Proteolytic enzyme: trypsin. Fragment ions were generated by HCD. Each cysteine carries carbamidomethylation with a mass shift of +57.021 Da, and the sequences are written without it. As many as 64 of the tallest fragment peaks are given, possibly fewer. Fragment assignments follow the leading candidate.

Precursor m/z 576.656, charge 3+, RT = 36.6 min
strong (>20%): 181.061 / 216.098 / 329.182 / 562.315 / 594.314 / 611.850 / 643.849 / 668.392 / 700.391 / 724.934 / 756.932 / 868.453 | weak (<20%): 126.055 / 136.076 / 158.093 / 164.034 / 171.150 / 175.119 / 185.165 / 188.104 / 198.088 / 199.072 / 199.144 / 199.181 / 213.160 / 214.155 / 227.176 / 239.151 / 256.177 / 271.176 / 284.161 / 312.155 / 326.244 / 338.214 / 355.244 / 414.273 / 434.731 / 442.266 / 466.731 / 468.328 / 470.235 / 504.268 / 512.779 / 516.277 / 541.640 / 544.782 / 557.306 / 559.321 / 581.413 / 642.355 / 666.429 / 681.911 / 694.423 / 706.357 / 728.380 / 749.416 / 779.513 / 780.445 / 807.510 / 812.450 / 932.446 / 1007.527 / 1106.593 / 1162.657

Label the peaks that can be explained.
175.12  y1 +R
559.32  y5
706.36  y6 +M(+15.99)
932.45  y8 +PE
466.73  y8^2+
544.78  y9^2+ +R
594.31  y10^2+ +V
643.85  y11^2+ +V
700.39  y12^2+ +L
756.93  y13^2+ +L
216.10  b2 +SQ
329.18  b3 +L
442.27  b4 +L
158.09  y1-17
271.18  y2-17
642.36  y6-64
868.45  y8-64
434.73  y8-64^2+
512.78  y9-64^2+
562.32  y10-64^2+
611.85  y11-64^2+
668.39  y12-64^2+
724.93  y13-64^2+
812.45  y14-17^2+
198.09  b2-18
199.07  b2-17
312.16  b3-17
188.10  a2
414.27  a4
171.15  internal-VV-28
185.17  internal-LV-28
199.14  internal-VV
199.18  internal-LL-28
213.16  internal-LV
227.18  internal-LL
256.18  internal-VR
326.24  internal-LLV
355.24  internal-VVR
468.33  internal-LVVR

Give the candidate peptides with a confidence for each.
1. SQLLVVRPEM(+15.99)PSSLR [99%]

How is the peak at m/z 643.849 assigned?
At m/z 643.849 the ion is y11^2+, which denotes the last 11 residues (VVRPEMPSSLR), charge 2+.

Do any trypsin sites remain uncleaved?
Count: 0.

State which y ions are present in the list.
y1, y5, y6, y8, y9, y10, y11, y12 and y13.